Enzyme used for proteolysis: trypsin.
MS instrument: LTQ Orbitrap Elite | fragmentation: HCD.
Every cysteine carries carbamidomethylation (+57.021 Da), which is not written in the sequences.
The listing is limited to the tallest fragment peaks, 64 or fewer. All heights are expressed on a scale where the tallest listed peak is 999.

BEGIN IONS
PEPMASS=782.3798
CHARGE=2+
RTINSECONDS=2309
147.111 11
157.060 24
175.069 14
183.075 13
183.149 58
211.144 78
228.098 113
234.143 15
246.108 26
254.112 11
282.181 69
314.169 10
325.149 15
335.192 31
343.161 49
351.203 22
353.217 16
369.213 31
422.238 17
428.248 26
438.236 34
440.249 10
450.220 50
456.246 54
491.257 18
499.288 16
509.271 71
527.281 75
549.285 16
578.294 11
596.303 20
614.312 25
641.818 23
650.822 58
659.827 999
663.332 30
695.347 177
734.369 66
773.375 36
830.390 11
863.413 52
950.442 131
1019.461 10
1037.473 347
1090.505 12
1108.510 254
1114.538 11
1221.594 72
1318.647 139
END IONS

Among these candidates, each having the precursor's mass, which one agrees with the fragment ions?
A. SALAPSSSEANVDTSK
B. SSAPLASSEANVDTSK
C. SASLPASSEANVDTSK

SSAPLASSEANVDTSK, choice B. Series b and y, matched ions: 15 for A, 23 for B and 19 for C.

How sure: secure
What each peak is: 147.111: y1; 157.060: b2-H2O; 175.069: b2; 183.149: internal PL-CO; 211.144: internal PL; 228.098: b3-H2O; 234.143: y2; 246.108: b3; 282.181: internal APL; 325.149: b4-H2O; 335.192: y3; 343.161: b4; 353.217: internal APLA; 369.213: internal SAPL; 428.248: a5; 438.236: b5-H2O; 450.220: y4; 456.246: b5; 499.288: a6; 509.271: b6-H2O; 527.281: b6; 549.285: y5; 596.303: b7-H2O; 614.312: b7; 650.822: y13-H2O++; 659.827: y13++; 663.332: y6; 695.347: y14++; 734.369: y7; 773.375: p-H2O++; 830.390: b9; 863.413: y8; 950.442: y9; 1019.461: y10-H2O; 1037.473: y10; 1090.505: y11-H2O; 1108.510: y11; 1114.538: b12; 1221.594: y12; 1318.647: y13